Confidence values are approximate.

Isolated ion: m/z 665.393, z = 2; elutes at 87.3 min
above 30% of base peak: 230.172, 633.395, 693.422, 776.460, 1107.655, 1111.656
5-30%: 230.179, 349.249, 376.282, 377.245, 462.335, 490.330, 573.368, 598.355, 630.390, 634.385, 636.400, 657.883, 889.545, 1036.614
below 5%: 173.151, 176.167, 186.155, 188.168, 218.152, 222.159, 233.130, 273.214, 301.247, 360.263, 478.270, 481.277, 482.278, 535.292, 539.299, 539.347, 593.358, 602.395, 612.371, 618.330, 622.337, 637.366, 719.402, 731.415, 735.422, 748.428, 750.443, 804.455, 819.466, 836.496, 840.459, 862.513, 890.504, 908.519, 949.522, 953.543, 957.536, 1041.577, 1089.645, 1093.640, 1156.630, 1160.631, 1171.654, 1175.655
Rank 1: (tmt)-FLM(ox)GPYK(tmt) (near certain)
PTMs: a TMT 6/10/11-plex tag on the N-terminus, oxidation on M3 and a TMT 6/10/11-plex tag on K7 | Intensity explained: 61% | Bond coverage: 6 of 6 | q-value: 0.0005 | Source protein: Trigger factor domain protein (Dhaf_0732, B8FW10) | Position in protein: 4-10 | Organism: Desulfitobacterium hafniense | Measured neutral mass: 1328.771 Da | Order not shown by the fragments: none
Labelled peaks: [(376.282, "y1+"), (539.347, "y2+"), (636.400, "y3+"), (693.422, "y4+"), (840.459, "y5+"), (953.543, "y6+"), (377.245, "b1+"), (490.330, "b2+"), (637.366, "b3+"), (776.460, "y5-CH4SO+"), (889.545, "y6-CH4SO+"), (573.368, "b3-CH4SO+"), (630.390, "b4-CH4SO+"), (890.504, "b6-CH4SO+"), (349.249, "a1+"), (462.335, "a2+"), (633.395, "precursor-CH4SO++"), (230.172, "cleaved tag")]

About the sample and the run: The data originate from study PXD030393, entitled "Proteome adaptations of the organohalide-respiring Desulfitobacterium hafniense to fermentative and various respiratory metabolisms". organism=Desulfitobacterium hafniense DCB-2. Enzyme used for proteolysis: trypsin. Peptides were fragmented with HCD and the spectra were recorded on Orbitrap Fusion Lumos.